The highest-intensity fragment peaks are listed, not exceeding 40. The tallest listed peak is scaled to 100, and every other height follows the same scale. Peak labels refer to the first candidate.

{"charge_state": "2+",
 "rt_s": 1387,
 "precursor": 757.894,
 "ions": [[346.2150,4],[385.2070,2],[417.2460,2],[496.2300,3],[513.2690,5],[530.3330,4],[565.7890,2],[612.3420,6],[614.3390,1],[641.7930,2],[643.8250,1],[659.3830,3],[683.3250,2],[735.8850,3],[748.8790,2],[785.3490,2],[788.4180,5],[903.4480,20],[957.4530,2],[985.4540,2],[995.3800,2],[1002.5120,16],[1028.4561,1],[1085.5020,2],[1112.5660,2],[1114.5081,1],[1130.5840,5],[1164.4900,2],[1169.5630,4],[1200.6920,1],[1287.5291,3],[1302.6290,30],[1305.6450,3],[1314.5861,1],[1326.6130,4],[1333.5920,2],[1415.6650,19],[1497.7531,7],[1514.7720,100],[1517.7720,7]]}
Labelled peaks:
* 346.22 = y3
* 385.21 = b4
* 417.25 = y4
* 513.27 = b5
* 530.33 = y5
* 565.79 = y10++
* 612.34 = b6
* 659.38 = y6
* 748.88 = parent-H2O++
* 788.42 = y7
* 903.45 = y8
* 957.45 = a9
* 985.45 = b9
* 1002.51 = y9
* 1112.57 = y10-H2O
* 1130.58 = y10
* 1169.56 = b11
* 1302.63 = y12
* 1514.77 = parent
Putative IDs:
* VIGDQVDEELAAQK - 99%
Mods: none; Elemental formula: C64H107N17O25; Calculated mass: 1513.7624 Da; Matched intensity: 75%; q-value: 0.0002; Peptide ends: one end was not made by the enzyme

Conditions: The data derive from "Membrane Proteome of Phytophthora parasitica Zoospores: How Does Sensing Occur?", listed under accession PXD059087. Taxon: Phytophthora nicotianae. Sample conditions: material: zoospore flagella membrane fraction; time: zoospore stage; medium: V8 liquid medium, then 2% water agar for 7 days, zoospores released in water; extract: membrane-enriched (Mem-PER), SDS-PAGE gel band in-gel tryptic digest. The sample was digested using trypsin. The mass spectrometer was timsTOF Pro.